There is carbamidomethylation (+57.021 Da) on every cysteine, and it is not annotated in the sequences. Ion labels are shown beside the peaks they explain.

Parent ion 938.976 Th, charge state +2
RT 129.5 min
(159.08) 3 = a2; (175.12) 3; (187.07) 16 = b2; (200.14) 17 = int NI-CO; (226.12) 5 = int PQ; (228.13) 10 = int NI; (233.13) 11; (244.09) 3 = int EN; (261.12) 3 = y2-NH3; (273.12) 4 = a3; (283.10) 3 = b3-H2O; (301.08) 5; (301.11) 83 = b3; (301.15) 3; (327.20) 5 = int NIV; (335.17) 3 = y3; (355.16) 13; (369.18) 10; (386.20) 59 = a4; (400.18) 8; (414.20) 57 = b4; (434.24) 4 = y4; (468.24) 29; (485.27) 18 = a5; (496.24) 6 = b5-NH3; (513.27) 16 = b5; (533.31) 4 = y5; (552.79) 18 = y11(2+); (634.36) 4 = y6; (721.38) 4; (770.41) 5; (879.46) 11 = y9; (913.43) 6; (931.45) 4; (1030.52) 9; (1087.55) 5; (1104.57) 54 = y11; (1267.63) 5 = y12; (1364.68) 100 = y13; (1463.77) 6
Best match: GENIVPYPQGTSTVVGMK (firm, 99%)
PTMs: none
Molecular formula: C82H133N21O27S
Calculated mass: 1875.9400 Da
Share of listed intensity explained: 81%
Bonds covered: 11 of 17
Measured neutral mass: 1875.937 Da
Termini: one end was not made by the enzyme
Order not fixed by the main ion series: G1-E2, P8-Q9, G10-S12, G16-K18

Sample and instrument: Experimental condition: organism: Trichodesmium; material: colonies of mixed morphology; setting: open ocean surface, subtropical Atlantic; extract: SDS protein extract, tryptic digest. Digested with trypsin. The experiment used Q Exactive HF as its mass spectrometer.